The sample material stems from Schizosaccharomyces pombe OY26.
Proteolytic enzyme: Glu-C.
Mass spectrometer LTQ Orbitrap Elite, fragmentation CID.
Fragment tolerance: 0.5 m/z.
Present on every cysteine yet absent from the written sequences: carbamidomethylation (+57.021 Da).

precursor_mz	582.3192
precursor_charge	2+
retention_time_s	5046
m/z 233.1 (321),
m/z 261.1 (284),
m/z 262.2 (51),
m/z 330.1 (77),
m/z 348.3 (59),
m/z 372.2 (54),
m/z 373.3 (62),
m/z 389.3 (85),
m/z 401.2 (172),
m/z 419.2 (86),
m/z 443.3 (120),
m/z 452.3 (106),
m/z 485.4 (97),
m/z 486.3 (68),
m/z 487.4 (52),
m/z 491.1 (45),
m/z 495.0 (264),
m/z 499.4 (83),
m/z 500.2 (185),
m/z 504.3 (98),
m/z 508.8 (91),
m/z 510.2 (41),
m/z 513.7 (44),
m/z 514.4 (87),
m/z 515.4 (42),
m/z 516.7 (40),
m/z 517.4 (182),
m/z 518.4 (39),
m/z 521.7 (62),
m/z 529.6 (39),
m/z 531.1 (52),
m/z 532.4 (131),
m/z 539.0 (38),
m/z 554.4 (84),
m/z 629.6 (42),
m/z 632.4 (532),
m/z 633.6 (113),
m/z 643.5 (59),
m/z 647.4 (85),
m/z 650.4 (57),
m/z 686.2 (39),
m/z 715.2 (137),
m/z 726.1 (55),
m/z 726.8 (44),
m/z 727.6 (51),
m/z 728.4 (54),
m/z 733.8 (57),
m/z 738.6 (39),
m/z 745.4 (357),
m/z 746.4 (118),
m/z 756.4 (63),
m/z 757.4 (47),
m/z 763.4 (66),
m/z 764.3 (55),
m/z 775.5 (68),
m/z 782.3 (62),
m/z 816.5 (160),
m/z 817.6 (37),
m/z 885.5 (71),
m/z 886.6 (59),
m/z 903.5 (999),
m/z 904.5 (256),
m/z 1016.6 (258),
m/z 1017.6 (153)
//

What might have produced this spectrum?
FLSALDQKLE
How sure: 0.99

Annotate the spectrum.
y8 at 903.5 | y5 at 632.4 | y6 at 745.4 | a2 at 233.1 | y2 or b2 at 261.1 | y9 or b9 at 1016.6 | y8+i at 904.5 | y4 at 517.4 | b4-H2O at 401.2 | y7 at 816.5 | b5 at 532.4 | y8-H2O^2 or b8-H2O^2 at 443.3 | y6+i at 746.4 | y5+i at 633.6 | y8^2 or b8^2 at 452.3 | a5 at 504.3 | y9^2 or b9^2 at 508.8 | b5-H2O at 514.4 | b4 at 419.2 | y3 at 389.3 | b6 at 647.4 | y4-H2O at 499.4 | b3-H2O at 330.1 | b7 at 775.5 | y6^2 at 373.3 | b3 at 348.3 | y6-NH3 at 728.4 | y3-NH3 at 372.2 | y4+i at 518.4 | y7+i at 817.6

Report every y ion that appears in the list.
y3, y4, y5, y6, y7 and y8.